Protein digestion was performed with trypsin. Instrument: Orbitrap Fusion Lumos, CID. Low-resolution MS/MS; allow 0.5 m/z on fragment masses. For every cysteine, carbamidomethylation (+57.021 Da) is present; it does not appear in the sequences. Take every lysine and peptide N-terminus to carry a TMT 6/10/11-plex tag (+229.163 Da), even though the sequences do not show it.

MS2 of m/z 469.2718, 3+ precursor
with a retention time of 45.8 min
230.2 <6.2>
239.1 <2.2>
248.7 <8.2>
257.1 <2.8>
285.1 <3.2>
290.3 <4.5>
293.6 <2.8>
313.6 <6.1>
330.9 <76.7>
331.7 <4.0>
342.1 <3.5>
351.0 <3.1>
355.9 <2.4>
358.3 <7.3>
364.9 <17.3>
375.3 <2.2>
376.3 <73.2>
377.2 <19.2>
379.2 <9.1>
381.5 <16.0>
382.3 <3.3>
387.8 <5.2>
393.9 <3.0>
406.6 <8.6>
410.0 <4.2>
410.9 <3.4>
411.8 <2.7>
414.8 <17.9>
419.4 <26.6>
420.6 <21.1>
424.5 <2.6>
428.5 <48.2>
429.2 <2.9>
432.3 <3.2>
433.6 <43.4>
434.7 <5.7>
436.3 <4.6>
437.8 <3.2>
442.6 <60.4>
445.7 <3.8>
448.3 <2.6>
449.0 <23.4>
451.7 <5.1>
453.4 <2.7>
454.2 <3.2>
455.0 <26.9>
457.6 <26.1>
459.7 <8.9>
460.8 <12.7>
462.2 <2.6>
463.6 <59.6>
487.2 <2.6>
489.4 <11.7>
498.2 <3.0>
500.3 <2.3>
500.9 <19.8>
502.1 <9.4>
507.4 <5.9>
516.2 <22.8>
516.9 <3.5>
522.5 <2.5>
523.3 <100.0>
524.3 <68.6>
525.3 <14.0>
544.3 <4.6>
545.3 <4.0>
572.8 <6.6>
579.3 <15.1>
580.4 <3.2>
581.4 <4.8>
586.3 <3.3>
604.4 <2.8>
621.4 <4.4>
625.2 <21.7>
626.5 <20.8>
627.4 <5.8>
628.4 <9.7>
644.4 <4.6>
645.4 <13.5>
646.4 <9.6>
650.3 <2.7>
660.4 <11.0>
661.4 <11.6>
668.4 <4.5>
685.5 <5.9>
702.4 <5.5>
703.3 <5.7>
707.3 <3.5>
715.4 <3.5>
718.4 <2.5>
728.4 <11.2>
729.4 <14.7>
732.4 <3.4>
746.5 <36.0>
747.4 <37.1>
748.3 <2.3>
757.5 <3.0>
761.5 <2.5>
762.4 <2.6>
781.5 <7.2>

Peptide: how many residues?
Peptide length = 7 residues.

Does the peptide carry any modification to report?
No modification to report.

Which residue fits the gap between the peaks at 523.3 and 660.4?
Here the gap is 137.1, a match for histidine (H) with its residue mass of 137.1.

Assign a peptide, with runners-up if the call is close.
QWTTHFK, 0.99

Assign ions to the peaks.
  330.9 y3++
  364.9 b4-H2O++
  376.3 y1+
  377.2 y1+ isotope
  381.5 y4++
  442.6 b5++
  463.6 prec-H2O+++
  523.3 y2+
  544.3 b2+
  628.4 b3-NH3+
  645.4 b3+
  660.4 y3+
  728.4 b4-H2O+
  746.5 b4+
  761.5 y4+

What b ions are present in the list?
b2, b3, b4 and b5.

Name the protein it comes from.
Zinc-regulated GTPase metalloprotein activator 1E (ZNG1E, Q5RIA9), residues 383 to 389 (not unique: other genes encoding it, 3).

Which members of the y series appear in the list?
y1, y2, y3 and y4.

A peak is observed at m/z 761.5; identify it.
m/z 761.5 is y4+: the last 4 residues (THFK), charge 1+.